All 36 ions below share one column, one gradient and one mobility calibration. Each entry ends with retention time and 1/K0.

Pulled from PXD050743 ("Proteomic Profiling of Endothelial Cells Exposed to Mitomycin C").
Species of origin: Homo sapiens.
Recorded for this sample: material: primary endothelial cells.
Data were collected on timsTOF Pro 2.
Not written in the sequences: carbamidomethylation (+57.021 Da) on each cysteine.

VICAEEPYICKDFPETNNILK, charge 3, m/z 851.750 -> 1/K0 0.969, RT 44.0 min
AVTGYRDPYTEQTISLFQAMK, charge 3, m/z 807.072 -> 1/K0 1.067, RT 49.9 min
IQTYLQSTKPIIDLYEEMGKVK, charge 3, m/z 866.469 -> 1/K0 1.116, RT 54.0 min
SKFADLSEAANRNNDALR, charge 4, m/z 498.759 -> 1/K0 0.811, RT 19.1 min
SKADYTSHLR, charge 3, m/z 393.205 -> 1/K0 0.732, RT 7.4 min
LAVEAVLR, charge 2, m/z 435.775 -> 1/K0 0.778, RT 29.5 min
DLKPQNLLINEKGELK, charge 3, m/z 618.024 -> 1/K0 0.905, RT 32.1 min
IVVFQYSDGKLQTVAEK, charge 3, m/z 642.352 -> 1/K0 0.908, RT 35.5 min
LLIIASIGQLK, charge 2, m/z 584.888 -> 1/K0 0.905, RT 53.2 min
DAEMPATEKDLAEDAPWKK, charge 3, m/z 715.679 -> 1/K0 0.957, RT 29.3 min
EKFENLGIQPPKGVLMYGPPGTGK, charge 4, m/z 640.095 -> 1/K0 0.912, RT 42.8 min
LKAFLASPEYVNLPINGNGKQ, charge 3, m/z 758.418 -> 1/K0 0.961, RT 46.4 min
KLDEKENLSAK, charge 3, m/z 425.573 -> 1/K0 0.764, RT 7.1 min
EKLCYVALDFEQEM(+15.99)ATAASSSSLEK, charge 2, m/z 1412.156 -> 1/K0 1.329, RT 42.4 min
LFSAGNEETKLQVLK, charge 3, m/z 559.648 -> 1/K0 0.858, RT 31.0 min
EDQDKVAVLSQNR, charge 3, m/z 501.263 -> 1/K0 0.791, RT 13.0 min
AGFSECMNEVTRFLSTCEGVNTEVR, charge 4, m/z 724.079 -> 1/K0 0.940, RT 53.5 min
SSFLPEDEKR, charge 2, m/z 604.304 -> 1/K0 0.921, RT 14.1 min
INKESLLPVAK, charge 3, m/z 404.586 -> 1/K0 0.784, RT 21.2 min
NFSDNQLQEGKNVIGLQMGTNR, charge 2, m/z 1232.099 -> 1/K0 1.285, RT 35.2 min
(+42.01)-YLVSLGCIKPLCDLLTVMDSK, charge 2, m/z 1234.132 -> 1/K0 1.347, RT 62.2 min
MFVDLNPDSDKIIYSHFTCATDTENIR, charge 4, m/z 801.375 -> 1/K0 1.013, RT 49.9 min
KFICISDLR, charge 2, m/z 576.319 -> 1/K0 0.921, RT 28.5 min
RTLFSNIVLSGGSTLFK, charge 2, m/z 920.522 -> 1/K0 1.165, RT 54.3 min
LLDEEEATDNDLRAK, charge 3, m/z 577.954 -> 1/K0 0.877, RT 17.6 min
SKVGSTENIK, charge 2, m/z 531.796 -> 1/K0 0.863, RT 6.3 min
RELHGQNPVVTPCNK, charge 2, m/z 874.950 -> 1/K0 1.077, RT 8.9 min
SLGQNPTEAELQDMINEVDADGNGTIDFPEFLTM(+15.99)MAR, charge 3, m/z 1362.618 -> 1/K0 1.181, RT 63.2 min
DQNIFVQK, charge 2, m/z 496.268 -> 1/K0 0.833, RT 17.5 min
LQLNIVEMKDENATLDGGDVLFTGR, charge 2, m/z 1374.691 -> 1/K0 1.409, RT 53.4 min
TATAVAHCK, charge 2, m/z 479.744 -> 1/K0 0.840, RT 5.2 min
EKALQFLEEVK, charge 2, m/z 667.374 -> 1/K0 0.997, RT 34.7 min
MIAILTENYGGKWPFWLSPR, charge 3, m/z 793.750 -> 1/K0 1.037, RT 60.6 min
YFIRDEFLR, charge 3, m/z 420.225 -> 1/K0 0.758, RT 33.0 min
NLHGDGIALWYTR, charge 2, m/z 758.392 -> 1/K0 1.028, RT 35.6 min
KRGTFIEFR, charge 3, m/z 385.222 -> 1/K0 0.727, RT 17.2 min